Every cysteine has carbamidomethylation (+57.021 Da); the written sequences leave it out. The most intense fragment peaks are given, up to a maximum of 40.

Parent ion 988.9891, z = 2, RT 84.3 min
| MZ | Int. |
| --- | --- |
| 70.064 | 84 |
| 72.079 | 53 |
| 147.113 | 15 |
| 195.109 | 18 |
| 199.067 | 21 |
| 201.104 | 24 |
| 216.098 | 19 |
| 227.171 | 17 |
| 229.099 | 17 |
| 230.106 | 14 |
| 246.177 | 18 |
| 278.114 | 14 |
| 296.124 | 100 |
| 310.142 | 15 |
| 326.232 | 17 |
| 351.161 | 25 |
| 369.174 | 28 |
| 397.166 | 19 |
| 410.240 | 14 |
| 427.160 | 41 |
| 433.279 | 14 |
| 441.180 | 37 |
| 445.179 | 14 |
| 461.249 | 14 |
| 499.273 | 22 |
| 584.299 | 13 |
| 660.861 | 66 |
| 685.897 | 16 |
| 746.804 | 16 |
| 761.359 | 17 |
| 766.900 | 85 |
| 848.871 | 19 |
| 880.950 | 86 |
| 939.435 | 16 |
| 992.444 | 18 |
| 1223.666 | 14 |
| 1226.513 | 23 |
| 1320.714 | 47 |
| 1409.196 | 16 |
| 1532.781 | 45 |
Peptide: ESPMPDPPE(+14.02)LFSNIYVK (35%); or none of these (65%)
Neutral mass: 1975.964 Da
Explained peaks: 296.124: b(3)-H2O, 880.950: y(15)^2, 766.900: y(13)^2, 70.064: imm(P), 660.861: y(11)^2, 72.079: imm(V), 1320.714: y(11), 1532.781: y(13), 427.160: b(4)-H2O, 441.180: PMPD internal, 201.104: PM-CO internal, 246.177: y(2), 229.099: PM internal, 147.113: y(1), 1223.666: y(10), 445.179: b(4)

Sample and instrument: The sample analysed here came from Morus alba. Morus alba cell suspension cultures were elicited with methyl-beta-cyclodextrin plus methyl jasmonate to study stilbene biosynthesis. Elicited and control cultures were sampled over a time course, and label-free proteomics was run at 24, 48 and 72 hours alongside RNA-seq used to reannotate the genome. Lyophilized cells washed, phenol protein extraction, methanol/ammonium acetate precipitation, trypsin digestion, C18 cleanup; Agilent 1290 UHPLC with AdvanceBio Peptide mapping column, 3-40% ACN gradient, 6550 iFunnel Q-TOF, Auto MS/MS top 20, label-free. Sample details: material: suspension culture cells; extract: total protein, phenol extraction, tryptic digest. Cleavage enzyme: trypsin. Instrument = 6550 iFunnel Q-TOF LC/MS; fragmentation = CID.